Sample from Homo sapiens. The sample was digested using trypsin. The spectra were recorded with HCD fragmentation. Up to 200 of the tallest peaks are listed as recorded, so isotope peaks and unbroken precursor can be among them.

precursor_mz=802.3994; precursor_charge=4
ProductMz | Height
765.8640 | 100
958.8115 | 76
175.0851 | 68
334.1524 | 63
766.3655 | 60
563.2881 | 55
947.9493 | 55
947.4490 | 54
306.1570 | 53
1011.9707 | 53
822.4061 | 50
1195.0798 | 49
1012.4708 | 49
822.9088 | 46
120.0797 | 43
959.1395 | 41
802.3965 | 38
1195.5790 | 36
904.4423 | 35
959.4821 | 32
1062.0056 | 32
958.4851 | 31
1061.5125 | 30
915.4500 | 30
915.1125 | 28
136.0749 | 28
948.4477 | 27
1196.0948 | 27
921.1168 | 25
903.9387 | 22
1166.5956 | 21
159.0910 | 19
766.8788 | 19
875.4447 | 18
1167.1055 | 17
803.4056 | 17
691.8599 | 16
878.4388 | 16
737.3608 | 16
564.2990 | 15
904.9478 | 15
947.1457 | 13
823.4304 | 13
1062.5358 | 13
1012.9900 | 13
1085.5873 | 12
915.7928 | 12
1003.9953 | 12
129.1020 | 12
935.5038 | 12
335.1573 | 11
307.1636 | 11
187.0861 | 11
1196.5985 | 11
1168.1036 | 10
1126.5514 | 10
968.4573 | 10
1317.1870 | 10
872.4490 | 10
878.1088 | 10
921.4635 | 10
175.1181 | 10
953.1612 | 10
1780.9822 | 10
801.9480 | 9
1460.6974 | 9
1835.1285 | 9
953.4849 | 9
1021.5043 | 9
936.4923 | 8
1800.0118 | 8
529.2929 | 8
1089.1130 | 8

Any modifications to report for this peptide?
No modification to report.

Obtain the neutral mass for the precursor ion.
By the relation M = (m/z − 1.00728) × 4, M is 3205.568 Da.

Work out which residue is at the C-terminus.
Arginine (R).

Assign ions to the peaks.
{"120.08": "Imm-F", "136.07": "Imm-Y", "159.09": "Imm-W", "175.12": "y1+", "306.16": "a2+", "307.16": "a2+ isotope", "334.15": "b2+", "335.16": "b2+ isotope", "563.29": "y5+", "691.86": "b12-H2O++", "737.36": "y12++", "765.86": "y13++", "766.37": "y13++ isotope", "802.40": "p++++", "822.41": "y14++", "822.91": "y14++ isotope", "875.44": "b7+", "878.11": "y23+++", "878.44": "y23+++ isotope", "903.94": "y15++", "904.44": "y15++ isotope", "904.95": "y15++ 2nd isotope", "947.45": "y16++", "947.95": "y16++ isotope", "948.45": "y16++ 2nd isotope", "958.49": "y25+++", "958.81": "y25+++ isotope", "959.14": "y25+++ 2nd isotope", "959.48": "y25+++ 3rd isotope", "1011.97": "y17++", "1012.47": "y17++ isotope", "1061.51": "y18++", "1062.01": "y18++ isotope", "1085.59": "b9+", "1166.60": "y20++", "1167.11": "y20++ isotope", "1195.08": "y21++", "1195.58": "y21++ isotope"}

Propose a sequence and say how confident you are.
FWIQDKGPIVESYIGFIESYRDPFGSR, 90%

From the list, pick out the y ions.
y1, y5, y12, y13, y14, y15, y16, y17, y18, y20, y21, y23 and y25.

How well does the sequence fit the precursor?
The error is -5.9 ppm relative to the theoretical m/z of 802.4041.

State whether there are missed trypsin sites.
2: after K6 and R21.

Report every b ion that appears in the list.
b2, b7 and b9.